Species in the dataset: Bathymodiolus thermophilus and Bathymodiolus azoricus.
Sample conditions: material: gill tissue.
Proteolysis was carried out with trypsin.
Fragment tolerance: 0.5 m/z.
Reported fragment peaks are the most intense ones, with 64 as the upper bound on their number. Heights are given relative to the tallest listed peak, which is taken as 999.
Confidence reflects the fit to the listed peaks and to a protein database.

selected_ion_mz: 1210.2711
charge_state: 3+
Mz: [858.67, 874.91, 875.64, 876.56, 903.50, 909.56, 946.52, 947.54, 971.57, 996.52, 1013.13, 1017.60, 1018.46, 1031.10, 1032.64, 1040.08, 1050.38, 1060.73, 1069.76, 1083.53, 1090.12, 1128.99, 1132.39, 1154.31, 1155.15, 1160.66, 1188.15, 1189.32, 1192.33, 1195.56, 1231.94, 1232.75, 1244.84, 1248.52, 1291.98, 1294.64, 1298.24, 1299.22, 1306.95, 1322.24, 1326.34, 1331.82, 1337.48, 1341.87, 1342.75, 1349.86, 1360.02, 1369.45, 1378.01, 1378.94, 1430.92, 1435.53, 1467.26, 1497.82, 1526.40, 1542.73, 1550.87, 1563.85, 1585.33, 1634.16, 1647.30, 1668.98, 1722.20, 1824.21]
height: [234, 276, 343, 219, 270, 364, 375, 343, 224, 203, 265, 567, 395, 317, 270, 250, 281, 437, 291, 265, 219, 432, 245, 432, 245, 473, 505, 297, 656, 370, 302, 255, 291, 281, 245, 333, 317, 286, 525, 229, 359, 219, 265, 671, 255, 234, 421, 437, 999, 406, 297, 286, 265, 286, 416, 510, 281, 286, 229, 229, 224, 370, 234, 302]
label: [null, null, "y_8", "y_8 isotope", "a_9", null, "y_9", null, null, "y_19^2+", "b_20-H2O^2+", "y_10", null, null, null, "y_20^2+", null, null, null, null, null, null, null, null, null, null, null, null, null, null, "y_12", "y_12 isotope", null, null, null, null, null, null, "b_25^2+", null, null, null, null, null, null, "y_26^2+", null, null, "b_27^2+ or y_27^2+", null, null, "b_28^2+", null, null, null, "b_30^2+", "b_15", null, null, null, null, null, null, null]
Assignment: LFNGDTLLGSTTTDNSGNFSQNITLAADLTNITAK
Est. probability: 90%
PTMs: none
Calculated mass: 3627.7904 Da
Intensity explained: 27%
Backbone bonds with an ion: 9 of 34
Order not shown by the fragments: L1-G9, S10-N15, G17-I23, T24-L25, L29-T30, N31-K35